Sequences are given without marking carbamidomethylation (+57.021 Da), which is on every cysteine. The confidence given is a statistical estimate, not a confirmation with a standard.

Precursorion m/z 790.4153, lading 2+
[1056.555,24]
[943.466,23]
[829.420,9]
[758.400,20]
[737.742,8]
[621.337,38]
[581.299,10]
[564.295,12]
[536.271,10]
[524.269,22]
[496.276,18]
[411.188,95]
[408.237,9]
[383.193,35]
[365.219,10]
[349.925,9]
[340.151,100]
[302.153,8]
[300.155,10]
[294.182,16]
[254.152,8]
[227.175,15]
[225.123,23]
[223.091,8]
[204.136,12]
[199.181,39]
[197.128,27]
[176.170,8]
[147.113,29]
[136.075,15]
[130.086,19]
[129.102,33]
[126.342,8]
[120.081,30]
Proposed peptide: [-17.0265]-QIDAILNAHGAQAFK
Est. probability: 0.99
Next best: none found
Elemental formula: C71H110N20O21
Calculated mass: 1578.8154 Da
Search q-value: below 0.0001
Source protein: Triosephosphate isomerase (tpiA, B4F161)
Species: Proteus mirabilis
Measured neutral mass: 1578.816 Da
Labelled peaks:
mz,ion
120.081,Imm-F
129.102,y1-H2O
130.086,y1-NH3
147.113,y1
197.128,a2
199.181,internal IL-CO
225.123,b2
227.175,internal IL
294.182,y2
300.155,internal IDA
340.151,b3
365.219,y3
383.193,a4
411.188,b4
496.276,a5
524.269,b5
621.337,y6
758.400,y7
829.420,y8
943.466,y9
1056.555,y10

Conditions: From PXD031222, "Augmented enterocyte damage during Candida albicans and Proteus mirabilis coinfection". Species in the dataset: Candida albicans and Proteus mirabilis HI4320. Recorded for this sample: strain: HI4320; medium: KBM cell culture medium; treatment: none (unconditioned medium); time: 5 h. The protease here was trypsin. Tandem mass spectra were obtained on Q Exactive HF.